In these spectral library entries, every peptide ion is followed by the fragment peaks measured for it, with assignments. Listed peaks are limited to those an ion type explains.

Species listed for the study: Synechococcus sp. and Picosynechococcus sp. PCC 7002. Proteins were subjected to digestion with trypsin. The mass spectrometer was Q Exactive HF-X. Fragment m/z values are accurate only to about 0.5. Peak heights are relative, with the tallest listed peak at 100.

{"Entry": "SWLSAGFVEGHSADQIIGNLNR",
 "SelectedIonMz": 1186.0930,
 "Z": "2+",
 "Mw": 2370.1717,
 "moz": [573.3, 686.5, 731.2, 799.5, 830.4, 885.6, 910.6, 913.9, 927.5, 928.6, 949.7, 993.2, 1042.4, 1043.5, 1049.8, 1113.7, 1114.6, 1171.6, 1172.7, 1177.0, 1200.6, 1201.7, 1258.5, 1329.6, 1337.6, 1338.7, 1376.8, 1377.6, 1394.7, 1395.7, 1426.7, 1444.6, 1445.8, 1505.6, 1523.7, 1524.7, 1572.7, 1622.7, 1623.8, 1685.8, 1686.7, 1769.7, 1798.9, 1799.8, 1826.8, 1827.9, 1855.9],
 "rel": [46, 33, 7, 17, 6, 9, 21, 15, 100, 24, 17, 45, 25, 7, 35, 29, 9, 28, 14, 35, 71, 21, 17, 7, 32, 14, 6, 9, 99, 38, 7, 82, 26, 18, 76, 27, 12, 39, 18, 26, 16, 10, 26, 18, 20, 12, 6],
 "assignment": ["y5", "y6", "b7-H2O", "y7", "b8-H2O", "y16 2+", "y8-NH3", "y17 2+", "y8", "y8 iso1", "y18 2+", "y19 2+", "y9", "y9 iso1", "y20 2+", "y10", "y10 iso1", "b11", "b11 iso1", "prec-H2O 2+", "y11", "y11 iso1", "b12", "b13", "y12", "y12 iso1", "y13-H2O", "y13-NH3", "y13", "y13 iso1", "b14-H2O", "b14", "b14 iso1", "y14-H2O", "y14", "y14 iso1", "b15", "y15", "y15 iso1", "b16", "b16 iso1", "y16", "b17", "b17 iso1", "y17", "y17 iso1", "b18"]}
Est. probability: 99%

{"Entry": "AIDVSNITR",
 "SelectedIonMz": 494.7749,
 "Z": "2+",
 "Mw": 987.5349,
 "moz": [157.2, 175.2, 185.1, 276.3, 300.4, 371.4, 389.3, 399.4, 403.0, 485.7, 503.4, 590.4, 689.4, 696.4, 713.4, 796.5, 804.6, 814.6],
 "rel": [13, 5, 11, 14, 15, 12, 6, 15, 5, 45, 17, 56, 21, 3, 9, 2, 100, 6],
 "assignment": ["a2 or y1-H2O", "y1", "b2", "y2", "b3", "y3-H2O or a4", "y3", "b4", "y7 2+", "prec-H2O 2+", "y4", "y5", "y6", "b7-NH3", "b7", "b8-H2O", "y7", "b8"]}
Est. probability: 99%

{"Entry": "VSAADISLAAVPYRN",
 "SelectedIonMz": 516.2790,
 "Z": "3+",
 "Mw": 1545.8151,
 "moz": [275.3, 324.9, 414.7, 450.2, 499.7, 548.7, 549.4, 550.3, 557.2, 648.4, 649.4, 681.1, 707.8, 719.4, 828.5, 899.5, 900.4, 998.4],
 "rel": [18, 4, 6, 16, 100, 14, 87, 18, 4, 6, 2, 2, 3, 4, 2, 9, 4, 4],
 "assignment": ["y4 2+", "y5 2+", "b9 2+", "b10 2+", "b11 2+", "b12 2+", "y4", "y4 iso1", "b6", "y5", "y5 iso1", "y13 2+", "b14 2+", "y6", "b9", "b10", "b10 iso1", "b11"]}
Est. probability: 99%

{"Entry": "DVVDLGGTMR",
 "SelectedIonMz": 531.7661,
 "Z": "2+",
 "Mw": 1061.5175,
 "moz": [175.1, 187.1, 215.1, 306.3, 314.3, 407.4, 424.7, 429.3, 464.2, 521.4, 542.2, 581.3, 599.4, 634.3, 656.3, 731.5, 749.4, 750.4, 757.6, 830.5, 848.5, 849.4, 870.4, 888.4],
 "rel": [7, 19, 21, 8, 12, 7, 23, 13, 27, 100, 30, 3, 15, 24, 7, 5, 71, 5, 6, 3, 77, 8, 2, 5],
 "assignment": ["y1", "a2", "b2", "y2", "b3", "y3", "y8 2+", "b4", "y4", "y5", "b5", "b6-H2O", "b6", "y6", "b7", "y7-H2O", "y7", "y7 iso1", "b8", "y8-H2O", "y8", "y8 iso1", "b9-H2O", "b9"]}
Est. probability: 99%

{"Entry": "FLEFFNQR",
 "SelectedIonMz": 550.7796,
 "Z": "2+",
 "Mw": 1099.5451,
 "moz": [175.2, 233.2, 243.2, 261.3, 303.3, 390.2, 391.2, 417.3, 418.3, 477.4, 537.3, 541.5, 564.3, 565.2, 656.4, 684.3, 711.4, 712.4, 822.5, 823.4, 840.5, 841.4, 926.4, 953.5],
 "rel": [2, 37, 1, 26, 4, 22, 2, 20, 2, 4, 11, 17, 29, 5, 2, 6, 75, 13, 2, 2, 100, 19, 1, 2],
 "assignment": ["y1", "a2", "b2-H2O", "b2", "y2", "b3", "b3 iso1", "y3", "y3 iso1", "y7 2+", "b4", "prec-H2O 2+", "y4", "y4 iso1", "a5", "b5", "y5", "y5 iso1", "y6-H2O", "y6-NH3", "y6", "y6 iso1", "b7", "y7"]}
Est. probability: 99%